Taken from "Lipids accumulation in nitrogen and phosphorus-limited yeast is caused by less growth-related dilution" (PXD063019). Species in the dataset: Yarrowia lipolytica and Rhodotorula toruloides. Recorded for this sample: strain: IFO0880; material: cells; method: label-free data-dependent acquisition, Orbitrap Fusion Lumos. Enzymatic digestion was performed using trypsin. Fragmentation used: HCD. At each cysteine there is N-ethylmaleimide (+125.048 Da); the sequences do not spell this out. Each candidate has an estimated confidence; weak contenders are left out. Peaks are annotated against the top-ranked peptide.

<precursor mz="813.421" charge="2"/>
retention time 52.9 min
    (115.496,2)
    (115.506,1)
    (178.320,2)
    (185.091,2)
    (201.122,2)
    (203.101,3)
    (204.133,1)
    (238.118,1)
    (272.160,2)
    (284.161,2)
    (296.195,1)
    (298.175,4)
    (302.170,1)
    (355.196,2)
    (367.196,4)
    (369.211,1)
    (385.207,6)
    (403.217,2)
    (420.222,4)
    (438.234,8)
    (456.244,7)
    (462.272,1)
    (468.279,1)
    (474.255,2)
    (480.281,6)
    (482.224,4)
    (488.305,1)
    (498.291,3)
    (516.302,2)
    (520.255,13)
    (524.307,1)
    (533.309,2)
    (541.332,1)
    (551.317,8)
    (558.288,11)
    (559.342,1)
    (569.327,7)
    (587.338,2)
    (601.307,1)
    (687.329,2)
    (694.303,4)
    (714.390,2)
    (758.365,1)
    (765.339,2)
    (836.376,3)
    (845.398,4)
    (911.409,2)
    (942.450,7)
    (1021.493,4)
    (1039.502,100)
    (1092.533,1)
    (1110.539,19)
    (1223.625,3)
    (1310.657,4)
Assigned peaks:
m/z 204.133: y2 +GK
m/z 558.288: y6
m/z 687.329: y7 +E
m/z 758.365: y8 +A
m/z 845.398: y9 +S
m/z 942.450: y10 +P
m/z 1039.502: y11 +P
m/z 520.255: y11++
m/z 1110.539: y12 +A
m/z 1223.625: y13 +L
m/z 1310.657: y14 +S
m/z 203.101: b2 +TT
m/z 403.217: b4 +IS
m/z 516.302: b5 +L
m/z 587.338: b6 +A
m/z 1021.493: y11-H2O
m/z 1092.533: y12-H2O
m/z 185.091: b2-H2O
m/z 298.175: b3-H2O
m/z 385.207: b4-H2O
m/z 498.291: b5-H2O
m/z 569.327: b6-H2O
m/z 488.305: a5
m/z 559.342: a6
m/z 201.122: internal IS
m/z 272.160: internal SLA
m/z 284.161: internal TIS-H2O
m/z 302.170: internal TIS
m/z 369.211: internal SLAP
m/z 482.224: internal PPSAE
Possible sequences:
#1 TTISLAPPSAEPDAAGK [99%]
Mods: none; Formula: C70H116N18O26; Matched intensity: 75%; Protein match: Pre-mRNA-splicing factor ISY1 (FGENESH: predicted gene_1.160, A0A061AIR9); Position in protein: 216-232